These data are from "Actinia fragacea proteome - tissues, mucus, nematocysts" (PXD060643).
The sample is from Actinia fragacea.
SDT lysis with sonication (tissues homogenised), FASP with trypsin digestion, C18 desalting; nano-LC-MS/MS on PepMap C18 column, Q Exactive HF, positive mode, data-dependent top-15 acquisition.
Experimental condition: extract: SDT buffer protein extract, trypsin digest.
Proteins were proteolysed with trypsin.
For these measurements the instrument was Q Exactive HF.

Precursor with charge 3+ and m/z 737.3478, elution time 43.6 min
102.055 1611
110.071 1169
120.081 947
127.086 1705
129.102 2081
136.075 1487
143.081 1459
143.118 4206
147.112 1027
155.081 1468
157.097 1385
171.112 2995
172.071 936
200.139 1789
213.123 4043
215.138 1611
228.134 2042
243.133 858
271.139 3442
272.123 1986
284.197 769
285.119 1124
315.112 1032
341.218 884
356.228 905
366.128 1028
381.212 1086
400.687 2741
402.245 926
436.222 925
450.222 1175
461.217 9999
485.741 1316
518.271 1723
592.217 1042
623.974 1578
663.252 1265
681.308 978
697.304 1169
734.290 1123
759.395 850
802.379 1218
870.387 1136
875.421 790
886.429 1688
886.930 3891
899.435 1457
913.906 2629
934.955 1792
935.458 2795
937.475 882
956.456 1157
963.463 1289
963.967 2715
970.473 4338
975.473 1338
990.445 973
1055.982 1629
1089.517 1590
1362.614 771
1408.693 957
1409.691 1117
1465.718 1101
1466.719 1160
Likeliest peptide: VGNLSYDVEDKDLEDHFSK
P(correct): 99%
Lower-ranked matches: none in contention
Modified residues: none | Chemical formula: C96H144N24O36 | Theoretical neutral mass: 2209.0175 Da | Precursor error: +1.8 ppm | Explained intensity: 23% | Bond coverage: 11 of 18 | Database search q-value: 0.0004 | Termini: one end was not made by the enzyme | Order not shown by the fragments: Y6-V8, E9-K11, L13-D15, F17-S18
Peak annotations: 147.112 is y1 | 381.212 is y3 | 518.271 is y4 | 875.421 is y7 | 990.445 is y8 | 1362.614 is y11 | 870.387 is y14^2 | 913.906 is y15^2 | 1055.982 is y18^2 | 157.097 is b2 | 271.139 is b3 | 129.102 is a2 | 366.128 is internal SYD | 102.055 is immonium E | 110.071 is immonium H | 120.081 is immonium F | 136.075 is immonium Y